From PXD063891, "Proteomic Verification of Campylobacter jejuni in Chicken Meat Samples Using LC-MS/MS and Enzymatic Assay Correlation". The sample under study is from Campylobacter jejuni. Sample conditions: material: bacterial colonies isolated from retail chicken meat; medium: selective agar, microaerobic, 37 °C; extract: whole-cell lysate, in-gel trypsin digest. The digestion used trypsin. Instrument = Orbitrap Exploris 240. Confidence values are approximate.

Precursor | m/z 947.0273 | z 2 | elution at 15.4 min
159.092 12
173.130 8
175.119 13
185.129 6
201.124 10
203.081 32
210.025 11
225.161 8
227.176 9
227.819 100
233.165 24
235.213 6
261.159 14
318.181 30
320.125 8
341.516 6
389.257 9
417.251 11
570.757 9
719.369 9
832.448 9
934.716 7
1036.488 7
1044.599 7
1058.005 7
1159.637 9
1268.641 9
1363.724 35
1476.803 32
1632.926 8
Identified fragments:
173.130: SL-CO internal
175.119: y1
201.124: SL internal
227.176: LL internal
233.165: a2
261.159: b2
318.181: b3
320.125: GFD internal
389.257: a4
417.251: b4
719.369: y6
832.448: y7
1044.599: y9
1159.637: y10
1363.724: y12
1476.803: y13
Suggested sequence: FIGVLGFDVLLTSLQDR
P(correct): 99%
Not ruled out: none
Chemical formula: C88H141N21O25 | Calculated mass: 1892.0407 Da | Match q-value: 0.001 | Precursor neutral mass: 1892.040 Da